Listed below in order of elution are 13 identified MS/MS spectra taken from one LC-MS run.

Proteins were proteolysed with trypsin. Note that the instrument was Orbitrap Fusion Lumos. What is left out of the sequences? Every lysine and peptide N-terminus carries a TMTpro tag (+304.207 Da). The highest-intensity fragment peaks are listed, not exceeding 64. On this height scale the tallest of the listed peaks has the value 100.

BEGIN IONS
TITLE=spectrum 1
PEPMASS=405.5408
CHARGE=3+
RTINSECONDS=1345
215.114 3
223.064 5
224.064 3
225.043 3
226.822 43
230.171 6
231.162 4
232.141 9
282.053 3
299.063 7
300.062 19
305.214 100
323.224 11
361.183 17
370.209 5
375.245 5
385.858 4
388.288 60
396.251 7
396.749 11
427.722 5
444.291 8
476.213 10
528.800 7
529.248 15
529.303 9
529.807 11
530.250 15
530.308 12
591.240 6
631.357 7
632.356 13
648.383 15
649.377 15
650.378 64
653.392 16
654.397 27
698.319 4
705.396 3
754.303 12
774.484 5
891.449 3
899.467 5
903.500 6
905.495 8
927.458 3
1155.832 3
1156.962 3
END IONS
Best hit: RYDDEGR, 90%
Theoretical neutral mass: 1213.6012 Da | Share of listed intensity explained: 27% | Bond coverage: 5 of 6
Fragment assignments: 232.141: y2 | 361.183: y3 | 476.213: y4 | 591.240: y5 | 754.303: y6 | 231.162: b1^2+ | 370.209: b3^2+ | 427.722: b4^2+ | 215.114: y2-NH3 | 305.214: whole tag

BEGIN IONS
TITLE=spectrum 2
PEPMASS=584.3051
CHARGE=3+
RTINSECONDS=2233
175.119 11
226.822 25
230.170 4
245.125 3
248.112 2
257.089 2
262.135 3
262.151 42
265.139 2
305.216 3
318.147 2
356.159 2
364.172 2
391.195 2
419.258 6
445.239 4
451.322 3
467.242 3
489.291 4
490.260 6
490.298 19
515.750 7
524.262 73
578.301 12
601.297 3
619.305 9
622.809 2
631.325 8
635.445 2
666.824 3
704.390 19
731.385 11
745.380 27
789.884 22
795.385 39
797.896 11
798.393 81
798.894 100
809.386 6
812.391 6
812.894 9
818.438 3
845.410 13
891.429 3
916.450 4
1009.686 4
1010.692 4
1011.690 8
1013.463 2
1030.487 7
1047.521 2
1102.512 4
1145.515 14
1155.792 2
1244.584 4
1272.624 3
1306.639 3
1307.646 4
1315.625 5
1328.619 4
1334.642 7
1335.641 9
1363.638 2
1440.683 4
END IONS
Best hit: NAVDNASREVESR, 99%
Theoretical neutral mass: 1749.8930 Da | Share of listed intensity explained: 43% | Bond coverage: 9 of 12
Fragment assignments: 175.119: y1 | 262.151: y2 | 391.195: y3 | 490.260: y4 | 619.305: y5 | 467.242: y8^2+ | 1047.521: y9 | 524.262: y9^2+ | 666.824: y12^2+ | 419.258: b1 | 490.298: b2 | 704.390: b4 | 818.438: b5 | 631.325: b9^2+ | 745.380: b11^2+ | 245.125: y2-NH3 | 601.297: y5-H2O | 845.410: y7-NH3 | 916.450: y8-NH3 | 1030.487: y9-NH3 | 515.750: y9-NH3^2+ | 1145.515: y10-NH3 | 1244.584: y11-NH3 | 1315.625: y12-NH3 | 622.809: b9-NH3^2+ | 578.301: precursor-H2O^3+ | 305.216: whole tag

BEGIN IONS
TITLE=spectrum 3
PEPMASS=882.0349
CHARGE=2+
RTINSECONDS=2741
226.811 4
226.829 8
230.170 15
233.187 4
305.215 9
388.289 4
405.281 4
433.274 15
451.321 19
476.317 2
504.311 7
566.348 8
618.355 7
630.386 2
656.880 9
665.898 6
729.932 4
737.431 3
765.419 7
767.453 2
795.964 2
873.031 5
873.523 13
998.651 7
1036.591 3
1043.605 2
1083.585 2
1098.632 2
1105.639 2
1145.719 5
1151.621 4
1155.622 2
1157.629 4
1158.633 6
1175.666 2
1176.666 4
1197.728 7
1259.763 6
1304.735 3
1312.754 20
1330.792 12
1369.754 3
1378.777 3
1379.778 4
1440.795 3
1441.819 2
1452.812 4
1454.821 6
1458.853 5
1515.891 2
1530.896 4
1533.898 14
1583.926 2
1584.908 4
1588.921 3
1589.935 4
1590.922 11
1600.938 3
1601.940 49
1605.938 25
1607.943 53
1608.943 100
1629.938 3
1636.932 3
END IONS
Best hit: QANFKDK, 99%
Theoretical neutral mass: 1762.0559 Da | Share of listed intensity explained: 31% | Bond coverage: 6 of 6
Fragment assignments: 451.321: y1 | 566.348: y2 | 998.651: y3 | 1145.719: y4 | 1259.763: y5 | 630.386: y5^2+ | 1330.792: y6 | 665.898: y6^2+ | 433.274: b1 | 504.311: b2 | 618.355: b3 | 765.419: b4 | 1197.728: b5 | 1312.754: b6 | 656.880: b6^2+ | 405.281: a1 | 476.317: a2 | 737.431: a4 | 873.031: precursor-H2O^2+ | 873.523: precursor-NH3^2+ | 305.215: whole tag

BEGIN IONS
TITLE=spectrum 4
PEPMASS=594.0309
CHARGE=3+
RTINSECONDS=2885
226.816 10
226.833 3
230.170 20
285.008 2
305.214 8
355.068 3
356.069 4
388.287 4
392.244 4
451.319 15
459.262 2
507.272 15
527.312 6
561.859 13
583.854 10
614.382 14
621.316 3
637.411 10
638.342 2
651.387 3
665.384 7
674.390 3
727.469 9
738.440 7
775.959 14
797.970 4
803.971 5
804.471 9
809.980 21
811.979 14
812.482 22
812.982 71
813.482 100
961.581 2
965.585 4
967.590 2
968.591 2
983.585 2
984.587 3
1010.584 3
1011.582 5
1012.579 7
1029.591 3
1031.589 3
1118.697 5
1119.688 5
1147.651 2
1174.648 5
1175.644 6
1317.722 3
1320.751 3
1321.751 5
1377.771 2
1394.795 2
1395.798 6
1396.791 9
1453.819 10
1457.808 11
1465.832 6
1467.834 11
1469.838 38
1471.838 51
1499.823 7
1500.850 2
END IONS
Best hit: SDNKLYK, 90%
Theoretical neutral mass: 1779.0712 Da | Share of listed intensity explained: 15% | Bond coverage: 6 of 6
Fragment assignments: 451.319: y1 | 614.382: y2 | 727.469: y3 | 637.411: y5^2+ | 392.244: b1 | 507.272: b2 | 621.316: b3 | 527.312: b4^2+ | 583.854: b5^2+ | 665.384: b6^2+ | 305.214: whole tag

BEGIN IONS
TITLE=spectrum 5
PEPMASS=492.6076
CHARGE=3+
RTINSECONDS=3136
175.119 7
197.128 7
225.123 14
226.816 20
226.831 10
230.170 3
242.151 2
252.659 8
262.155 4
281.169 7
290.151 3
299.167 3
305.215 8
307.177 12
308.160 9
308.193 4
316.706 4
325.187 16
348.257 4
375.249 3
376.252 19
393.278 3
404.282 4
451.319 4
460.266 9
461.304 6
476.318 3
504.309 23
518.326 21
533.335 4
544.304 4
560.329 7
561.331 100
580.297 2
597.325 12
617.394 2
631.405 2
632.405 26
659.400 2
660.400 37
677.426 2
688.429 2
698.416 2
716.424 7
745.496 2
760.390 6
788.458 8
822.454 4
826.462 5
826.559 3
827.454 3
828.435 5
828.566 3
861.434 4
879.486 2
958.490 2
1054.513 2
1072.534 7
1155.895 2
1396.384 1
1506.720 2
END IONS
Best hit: VGGPTYHWVR, 99%
Theoretical neutral mass: 1474.8006 Da | Share of listed intensity explained: 21% | Bond coverage: 8 of 9
Fragment assignments: 175.119: y1 | 460.266: y3 | 597.325: y4 | 299.167: y4^2+ | 760.390: y5 | 861.434: y6 | 958.490: y7 | 1072.534: y9 | 404.282: b1 | 461.304: b2 | 518.326: b3 | 716.424: b5 | 879.486: b6 | 580.297: y4-NH3 | 1054.513: y9-H2O | 698.416: b5-H2O | 688.429: a5 | 305.215: whole tag

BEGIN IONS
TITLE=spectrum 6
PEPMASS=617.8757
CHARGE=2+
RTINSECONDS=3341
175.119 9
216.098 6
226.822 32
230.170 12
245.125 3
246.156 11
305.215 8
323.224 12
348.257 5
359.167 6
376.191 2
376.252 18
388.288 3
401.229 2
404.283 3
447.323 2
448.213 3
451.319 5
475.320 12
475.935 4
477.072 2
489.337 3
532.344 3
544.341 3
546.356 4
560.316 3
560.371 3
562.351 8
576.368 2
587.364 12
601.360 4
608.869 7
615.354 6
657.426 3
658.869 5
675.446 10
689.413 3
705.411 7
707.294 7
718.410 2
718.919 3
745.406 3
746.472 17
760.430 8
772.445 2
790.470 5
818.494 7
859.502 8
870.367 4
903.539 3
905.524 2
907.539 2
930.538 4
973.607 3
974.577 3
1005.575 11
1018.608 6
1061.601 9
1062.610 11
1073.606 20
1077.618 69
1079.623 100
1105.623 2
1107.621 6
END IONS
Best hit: AVSLAINSR, 99%
Theoretical neutral mass: 1233.7366 Da | Share of listed intensity explained: 22% | Bond coverage: 8 of 8
Fragment assignments: 175.119: y1 | 376.191: y3 | 560.316: y5 | 760.430: y7 | 859.502: y8 | 376.252: b1 | 475.320: b2 | 562.351: b3 | 746.472: b5 | 973.607: b7 | 245.125: y2-NH3 | 359.167: y3-NH3 | 544.341: b3-H2O | 657.426: b4-H2O | 348.257: a1 | 447.323: a2 | 608.869: precursor-H2O^2+ | 305.215: whole tag

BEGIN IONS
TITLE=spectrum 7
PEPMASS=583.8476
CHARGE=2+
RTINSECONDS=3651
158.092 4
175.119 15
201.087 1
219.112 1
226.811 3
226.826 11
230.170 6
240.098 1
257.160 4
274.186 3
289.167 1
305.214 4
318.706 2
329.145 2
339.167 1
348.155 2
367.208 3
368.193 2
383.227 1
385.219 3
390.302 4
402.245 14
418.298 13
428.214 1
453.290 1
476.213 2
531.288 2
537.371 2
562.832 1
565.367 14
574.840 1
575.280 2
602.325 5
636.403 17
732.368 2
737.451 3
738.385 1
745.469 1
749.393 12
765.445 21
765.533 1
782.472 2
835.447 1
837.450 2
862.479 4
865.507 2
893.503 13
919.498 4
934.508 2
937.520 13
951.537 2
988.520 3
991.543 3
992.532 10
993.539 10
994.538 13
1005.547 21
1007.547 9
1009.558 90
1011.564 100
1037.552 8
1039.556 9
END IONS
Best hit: LFAEQVR, 99%
Theoretical neutral mass: 1165.6780 Da | Share of listed intensity explained: 33% | Bond coverage: 6 of 6
Fragment assignments: 175.119: y1 | 274.186: y2 | 402.245: y3 | 531.288: y4 | 602.325: y5 | 749.393: y6 | 418.298: b1 | 565.367: b2 | 636.403: b3 | 765.445: b4 | 893.503: b5 | 158.092: y1-NH3 | 257.160: y2-NH3 | 385.219: y3-NH3 | 732.368: y6-NH3 | 390.302: a1 | 537.371: a2 | 737.451: a4 | 865.507: a5 | 574.840: precursor-H2O^2+ | 329.145: internal AEQ | 348.155: internal FAE | 428.214: internal AEQV | 476.213: internal FAEQ | 305.214: whole tag

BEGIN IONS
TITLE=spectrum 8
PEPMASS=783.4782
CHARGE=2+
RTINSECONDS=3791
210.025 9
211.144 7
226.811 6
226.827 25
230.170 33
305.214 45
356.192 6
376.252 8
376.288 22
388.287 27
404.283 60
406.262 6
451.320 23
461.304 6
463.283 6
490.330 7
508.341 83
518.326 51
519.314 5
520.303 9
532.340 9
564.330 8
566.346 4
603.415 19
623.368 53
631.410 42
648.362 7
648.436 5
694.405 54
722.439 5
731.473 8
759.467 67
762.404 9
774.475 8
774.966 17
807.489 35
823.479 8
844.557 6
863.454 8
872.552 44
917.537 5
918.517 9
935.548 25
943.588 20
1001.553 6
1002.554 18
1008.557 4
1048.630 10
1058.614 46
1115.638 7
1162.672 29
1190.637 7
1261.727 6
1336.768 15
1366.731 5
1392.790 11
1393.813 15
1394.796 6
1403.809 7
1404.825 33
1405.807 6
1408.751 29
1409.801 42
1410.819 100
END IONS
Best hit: VNIQIADGK, 99%
Theoretical neutral mass: 1564.9434 Da | Share of listed intensity explained: 61% | Bond coverage: 8 of 8
Fragment assignments: 451.320: y1 | 508.341: y2 | 623.368: y3 | 694.405: y4 | 807.489: y5 | 935.548: y6 | 1048.630: y7 | 1162.672: y8 | 404.283: b1 | 518.326: b2 | 631.410: b3 | 759.467: b4 | 872.552: b5 | 943.588: b6 | 1058.614: b7 | 1115.638: b8 | 917.537: y6-H2O | 918.517: y6-NH3 | 376.288: a1 | 490.330: a2 | 603.415: a3 | 731.473: a4 | 844.557: a5 | 774.475: precursor-H2O^2+ | 774.966: precursor-NH3^2+ | 356.192: internal NIQ | 305.214: whole tag

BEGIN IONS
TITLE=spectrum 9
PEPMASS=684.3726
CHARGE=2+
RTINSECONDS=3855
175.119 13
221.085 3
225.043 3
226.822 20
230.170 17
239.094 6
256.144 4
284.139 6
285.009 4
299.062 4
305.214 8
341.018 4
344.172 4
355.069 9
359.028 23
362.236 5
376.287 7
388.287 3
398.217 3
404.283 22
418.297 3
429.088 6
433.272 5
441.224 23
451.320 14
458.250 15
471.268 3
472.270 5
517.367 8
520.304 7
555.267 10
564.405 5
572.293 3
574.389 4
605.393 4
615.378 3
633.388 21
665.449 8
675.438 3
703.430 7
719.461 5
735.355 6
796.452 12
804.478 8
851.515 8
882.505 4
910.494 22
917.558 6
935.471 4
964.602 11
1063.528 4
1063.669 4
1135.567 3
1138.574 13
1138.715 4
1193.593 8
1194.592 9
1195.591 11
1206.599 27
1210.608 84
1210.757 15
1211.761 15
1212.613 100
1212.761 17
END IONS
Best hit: GASIYNPWR, 99%
Theoretical neutral mass: 1366.7318 Da | Share of listed intensity explained: 23% | Bond coverage: 7 of 8
Fragment assignments: 175.119: y1 | 458.250: y3 | 572.293: y4 | 735.355: y5 | 935.471: y7 | 362.236: b1 | 433.272: b2 | 520.304: b3 | 633.388: b4 | 796.452: b5 | 910.494: b6 | 344.172: y2-NH3 | 441.224: y3-NH3 | 555.267: y4-NH3 | 615.378: b4-H2O | 605.393: a4 | 882.505: a6 | 305.214: whole tag

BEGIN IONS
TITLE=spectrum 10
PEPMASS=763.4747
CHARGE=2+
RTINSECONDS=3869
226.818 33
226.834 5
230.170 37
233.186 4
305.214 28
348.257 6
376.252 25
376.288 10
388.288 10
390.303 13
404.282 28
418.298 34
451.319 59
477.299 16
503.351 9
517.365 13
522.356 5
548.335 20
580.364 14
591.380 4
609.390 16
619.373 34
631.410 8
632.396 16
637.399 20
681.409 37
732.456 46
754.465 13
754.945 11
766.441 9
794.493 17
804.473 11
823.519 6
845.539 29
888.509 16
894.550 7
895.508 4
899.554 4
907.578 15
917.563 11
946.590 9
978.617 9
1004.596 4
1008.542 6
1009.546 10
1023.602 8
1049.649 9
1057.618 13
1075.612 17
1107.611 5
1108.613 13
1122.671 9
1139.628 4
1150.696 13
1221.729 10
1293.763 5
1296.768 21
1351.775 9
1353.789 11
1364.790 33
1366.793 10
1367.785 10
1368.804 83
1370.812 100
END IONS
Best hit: ATAALLTEK, 90%; or ATAALITEK, 5%
These differ only by I and L, which have the same mass.
Theoretical neutral mass: 1524.9372 Da | Share of listed intensity explained: 37% | Bond coverage: 8 of 8
Fragment assignments, assuming the first: 451.319: y1 | 580.364: y2 | 681.409: y3 | 794.493: y4 | 907.578: y5 | 978.617: y6 | 1049.649: y7 | 1150.696: y8 | 376.252: b1 | 477.299: b2 | 548.335: b3 | 619.373: b4 | 732.456: b5 | 845.539: b6 | 946.590: b7 | 1057.618: b8-H2O | 348.257: a1 | 591.380: a4 | 754.465: precursor-H2O^2+ | 305.214: whole tag
Probably co-isolated: LVNQEWK, charge 2, m/z 762.95; its peaks: 517.365: b2 | 631.410: b3 | 637.399: y2 | 766.441: y3 | 888.509: b5 | 1008.542: y5 | 1107.611: y6

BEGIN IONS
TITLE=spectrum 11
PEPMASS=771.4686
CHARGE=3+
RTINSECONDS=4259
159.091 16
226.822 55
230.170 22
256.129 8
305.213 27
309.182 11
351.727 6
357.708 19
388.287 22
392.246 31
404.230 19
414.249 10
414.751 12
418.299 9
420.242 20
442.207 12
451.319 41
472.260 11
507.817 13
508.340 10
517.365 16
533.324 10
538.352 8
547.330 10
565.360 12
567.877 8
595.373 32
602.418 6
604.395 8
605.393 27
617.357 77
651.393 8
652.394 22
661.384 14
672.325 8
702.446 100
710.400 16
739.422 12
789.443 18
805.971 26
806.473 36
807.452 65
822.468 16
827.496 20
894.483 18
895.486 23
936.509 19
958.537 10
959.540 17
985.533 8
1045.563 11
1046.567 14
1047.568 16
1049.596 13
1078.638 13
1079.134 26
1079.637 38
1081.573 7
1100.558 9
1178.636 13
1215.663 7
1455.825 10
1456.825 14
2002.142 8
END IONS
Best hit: DIQQFIEKPPGK, 90%
Theoretical neutral mass: 2311.3722 Da | Share of listed intensity explained: 34% | Bond coverage: 11 of 11
Fragment assignments: 451.319: y1 | 508.340: y2 | 605.393: y3 | 702.446: y4 | 351.727: y4^2+ | 567.877: y5^2+ | 420.242: b1 | 533.324: b2 | 661.384: b3 | 789.443: b4 | 936.509: b5 | 1049.596: b6 | 1178.636: b7 | 805.971: b8^2+ | 392.246: a1 | 305.213: whole tag | 806.473: b8^2+ iso1

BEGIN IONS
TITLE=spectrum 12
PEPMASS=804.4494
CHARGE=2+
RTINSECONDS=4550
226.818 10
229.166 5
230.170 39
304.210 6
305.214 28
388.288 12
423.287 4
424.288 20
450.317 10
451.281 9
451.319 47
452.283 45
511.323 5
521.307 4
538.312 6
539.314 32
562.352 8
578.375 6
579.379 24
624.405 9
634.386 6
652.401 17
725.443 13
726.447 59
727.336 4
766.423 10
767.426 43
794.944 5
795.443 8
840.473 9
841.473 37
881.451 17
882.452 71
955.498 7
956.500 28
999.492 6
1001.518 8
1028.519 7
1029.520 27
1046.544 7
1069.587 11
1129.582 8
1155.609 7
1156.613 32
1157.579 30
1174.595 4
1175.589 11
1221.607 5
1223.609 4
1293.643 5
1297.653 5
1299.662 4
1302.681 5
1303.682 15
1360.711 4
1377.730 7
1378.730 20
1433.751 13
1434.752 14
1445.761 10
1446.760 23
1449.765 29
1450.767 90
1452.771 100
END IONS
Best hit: FSIDDFQK, 99%
Theoretical neutral mass: 1606.8852 Da | Share of listed intensity explained: 51% | Bond coverage: 7 of 7
Fragment assignments: 451.319: y1 | 579.379: y2 | 726.447: y3 | 841.473: y4 | 956.500: y5 | 1069.587: y6 | 1156.613: y7 | 452.283: b1 | 539.314: b2 | 652.401: b3 | 767.426: b4 | 882.452: b5 | 1029.520: b6 | 1157.579: b7 | 562.352: y2-NH3 | 521.307: b2-H2O | 634.386: b3-H2O | 424.288: a1 | 511.323: a2 | 624.405: a3 | 1129.582: a7 | 795.443: precursor-H2O^2+ | 305.214: whole tag

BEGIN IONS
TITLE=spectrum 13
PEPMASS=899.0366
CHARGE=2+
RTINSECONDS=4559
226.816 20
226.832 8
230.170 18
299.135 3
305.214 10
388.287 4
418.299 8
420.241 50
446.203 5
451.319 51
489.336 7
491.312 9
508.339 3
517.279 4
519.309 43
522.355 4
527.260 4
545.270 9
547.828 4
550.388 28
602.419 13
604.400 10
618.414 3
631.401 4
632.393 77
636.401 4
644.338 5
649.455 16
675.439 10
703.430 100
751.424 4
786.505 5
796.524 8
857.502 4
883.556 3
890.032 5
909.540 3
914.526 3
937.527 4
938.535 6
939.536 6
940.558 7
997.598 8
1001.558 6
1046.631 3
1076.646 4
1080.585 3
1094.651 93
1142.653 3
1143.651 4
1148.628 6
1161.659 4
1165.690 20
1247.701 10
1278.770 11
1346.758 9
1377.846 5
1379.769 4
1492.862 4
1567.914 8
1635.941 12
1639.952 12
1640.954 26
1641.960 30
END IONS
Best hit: DVLAPGGSFVVK, 90%
Theoretical neutral mass: 1796.0693 Da | Share of listed intensity explained: 71% | Bond coverage: 11 of 11
Fragment assignments: 451.319: y1 | 550.388: y2 | 649.455: y3 | 796.524: y4 | 883.556: y5 | 997.598: y7 | 1094.651: y8 | 547.828: y8^2+ | 1165.690: y9 | 1278.770: y10 | 1377.846: y11 | 420.241: b1 | 519.309: b2 | 632.393: b3 | 703.430: b4 | 857.502: b6 | 914.526: b7 | 1001.558: b8 | 1148.628: b9 | 1247.701: b10 | 1346.758: b11 | 1076.646: y8-H2O | 491.312: a2 | 604.400: a3 | 675.439: a4 | 890.032: precursor-H2O^2+ | 299.135: internal PGGS | 446.203: internal PGGSF | 545.270: internal PGGSFV | 305.214: whole tag